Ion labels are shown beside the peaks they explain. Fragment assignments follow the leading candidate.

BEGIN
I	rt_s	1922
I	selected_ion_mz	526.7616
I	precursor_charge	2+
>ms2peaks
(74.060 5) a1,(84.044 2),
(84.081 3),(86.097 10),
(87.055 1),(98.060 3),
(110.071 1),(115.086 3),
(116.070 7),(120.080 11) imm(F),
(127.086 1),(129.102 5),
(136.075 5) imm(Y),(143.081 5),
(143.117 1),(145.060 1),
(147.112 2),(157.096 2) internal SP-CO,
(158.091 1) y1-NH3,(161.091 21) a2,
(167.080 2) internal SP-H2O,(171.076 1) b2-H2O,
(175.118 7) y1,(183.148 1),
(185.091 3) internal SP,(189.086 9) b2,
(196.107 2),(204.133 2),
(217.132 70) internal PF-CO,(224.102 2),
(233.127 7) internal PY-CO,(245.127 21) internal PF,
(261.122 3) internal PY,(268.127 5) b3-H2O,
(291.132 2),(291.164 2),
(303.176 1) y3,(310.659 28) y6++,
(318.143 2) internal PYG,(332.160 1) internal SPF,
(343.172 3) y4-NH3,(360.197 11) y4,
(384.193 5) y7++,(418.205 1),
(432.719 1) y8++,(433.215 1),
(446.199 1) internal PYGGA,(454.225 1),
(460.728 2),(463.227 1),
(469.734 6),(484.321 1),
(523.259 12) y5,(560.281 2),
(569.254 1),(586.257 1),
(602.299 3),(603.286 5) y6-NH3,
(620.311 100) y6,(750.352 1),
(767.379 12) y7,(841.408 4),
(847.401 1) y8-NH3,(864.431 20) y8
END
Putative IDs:
- TSPFPYGGAR [0.99]
Calculated monoisotopic mass: 1051.5087 Da; Explained intensity: 82%; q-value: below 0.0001; Source protein: GLNA, glutamine synthase (GLNA, B7G6Q6); Species: Phaeodactylum tricornutum; Neutral mass: 1051.509 Da

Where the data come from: The sample was sourced from Phaeodactylum tricornutum. Sample details: material: cells. Enzyme used for proteolysis: trypsin. Measurements were performed with Q Exactive Plus as the instrument.